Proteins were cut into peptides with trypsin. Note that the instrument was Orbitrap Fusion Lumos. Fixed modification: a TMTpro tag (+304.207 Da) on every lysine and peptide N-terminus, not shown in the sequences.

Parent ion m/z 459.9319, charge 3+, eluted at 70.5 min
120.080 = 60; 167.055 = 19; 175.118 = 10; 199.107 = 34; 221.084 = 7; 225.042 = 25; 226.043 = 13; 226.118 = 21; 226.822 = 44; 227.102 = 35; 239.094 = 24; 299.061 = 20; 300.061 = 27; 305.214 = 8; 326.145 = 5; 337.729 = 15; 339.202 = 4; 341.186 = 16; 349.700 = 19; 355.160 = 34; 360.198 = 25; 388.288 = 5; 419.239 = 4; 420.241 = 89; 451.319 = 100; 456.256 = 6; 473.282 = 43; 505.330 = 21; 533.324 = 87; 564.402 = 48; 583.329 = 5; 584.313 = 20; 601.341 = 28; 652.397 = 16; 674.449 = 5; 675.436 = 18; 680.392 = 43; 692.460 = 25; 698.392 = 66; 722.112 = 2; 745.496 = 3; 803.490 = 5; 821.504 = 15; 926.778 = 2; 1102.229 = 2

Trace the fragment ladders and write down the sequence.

The precursor at m/z 459.9319 with charge 3+ has a neutral mass of 1376.774 Da.

Beginning at water plus a proton (19.018), read the y ions from the C-terminus:
y1 175.118: +156.100 = R
y3 360.198: +185.080 = a gap, perhaps A + N, or G + Q
y4 473.282: +113.084 = L/I
y5 601.341: +128.059 = Q
y6 698.392: +97.051 = P
Taking the last y ion from MH+ leaves 679.39 = an unread stretch

The b series goes from the N-terminus, and its starting value is a proton (1.007):
b1 420.241: +419.234 = D with the terminal +304.21
b2 533.324: +113.083 = L/I
b3 680.392: +147.068 = F

Together the steps give DLFPQL[185.080]R, with each open stretch written as its mass. Any L could be I.

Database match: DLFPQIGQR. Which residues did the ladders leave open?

185.080 = GQ (calculated 185.080)
Peptide mass: 1376.774 Da (calculated).

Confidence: high
Fragment assignments: immonium F (120.080), y1 (175.118), internal PQ (226.118), tag ion (305.214), internal PQI (339.202), y6-NH3++ (341.186), y6++ (349.700), y3 (360.198), b1 (420.241), y4-NH3 (456.256), y4 (473.282), a2 (505.330), b2 (533.324), y5-NH3 (584.313), y5 (601.341), a3 (652.397), b3 (680.392), y6 (698.392)